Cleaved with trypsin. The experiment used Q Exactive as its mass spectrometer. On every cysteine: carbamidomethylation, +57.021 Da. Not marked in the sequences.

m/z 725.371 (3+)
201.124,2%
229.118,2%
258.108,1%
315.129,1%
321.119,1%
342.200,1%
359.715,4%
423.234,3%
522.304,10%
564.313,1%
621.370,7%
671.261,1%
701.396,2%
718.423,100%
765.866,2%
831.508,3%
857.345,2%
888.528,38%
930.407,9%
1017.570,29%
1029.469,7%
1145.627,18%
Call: DIIQETDDVQEGLPVVFTR
Reliability: 0.99
Alternatives: none found
Modified residues: none
Elemental formula: C95H152N24O34
Calculated mass: 2173.0903 Da
Share of listed intensity explained: 97%
Residues the ladder does not order: D1-I2, Q4-D8, F17-R19
Fragment ions: a2+ at 201.12; b2+ at 229.12; internal-QE at 258.11; internal-QEG at 315.13; b3+ at 342.20; y6++ at 359.72; y3+ at 423.23; y4+ at 522.30; y10-H2O++ at 564.31; y5+ at 621.37; y6-NH3+ at 701.40; y6+ at 718.42; y7+ at 831.51; y8+ at 888.53; b8+ at 930.41; y9+ at 1017.57; b9+ at 1029.47; y10+ at 1145.63